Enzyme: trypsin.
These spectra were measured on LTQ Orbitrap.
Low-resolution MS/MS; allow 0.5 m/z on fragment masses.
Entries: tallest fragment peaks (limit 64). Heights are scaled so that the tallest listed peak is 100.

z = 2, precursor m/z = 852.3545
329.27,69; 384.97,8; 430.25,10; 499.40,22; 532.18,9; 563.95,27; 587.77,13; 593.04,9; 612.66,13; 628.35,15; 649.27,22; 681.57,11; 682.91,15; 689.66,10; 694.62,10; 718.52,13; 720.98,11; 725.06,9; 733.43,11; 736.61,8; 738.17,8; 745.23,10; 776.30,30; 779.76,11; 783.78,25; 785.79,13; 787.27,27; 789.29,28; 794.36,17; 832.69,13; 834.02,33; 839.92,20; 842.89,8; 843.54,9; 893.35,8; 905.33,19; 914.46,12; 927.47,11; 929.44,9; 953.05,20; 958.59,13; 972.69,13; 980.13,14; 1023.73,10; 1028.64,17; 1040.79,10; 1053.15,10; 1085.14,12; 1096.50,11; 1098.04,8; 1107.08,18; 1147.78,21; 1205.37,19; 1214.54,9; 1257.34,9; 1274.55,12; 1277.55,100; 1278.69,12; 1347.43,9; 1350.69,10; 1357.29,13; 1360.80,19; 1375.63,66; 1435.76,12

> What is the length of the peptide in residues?
Number of residues: 15.

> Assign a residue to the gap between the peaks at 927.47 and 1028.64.
The two peaks differ by 101.17; this matches threonine (T), residue mass 101.05.

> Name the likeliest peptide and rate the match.
1. S[Phospho]M[Oxidation]DM[Oxidation]VTEGLEGLPGR (confidence 95%)

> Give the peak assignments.
329.27 → y3
430.25 → b3
499.40 → y5
628.35 → y6
843.54 → p-H2O²⁺
927.47 → y9
1028.64 → y10
1205.37 → b10
1277.55 → b12-H3PO4
1278.69 → b12-H3PO4 iso1
1375.63 → b12

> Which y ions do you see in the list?
y3, y5, y6, y9 and y10.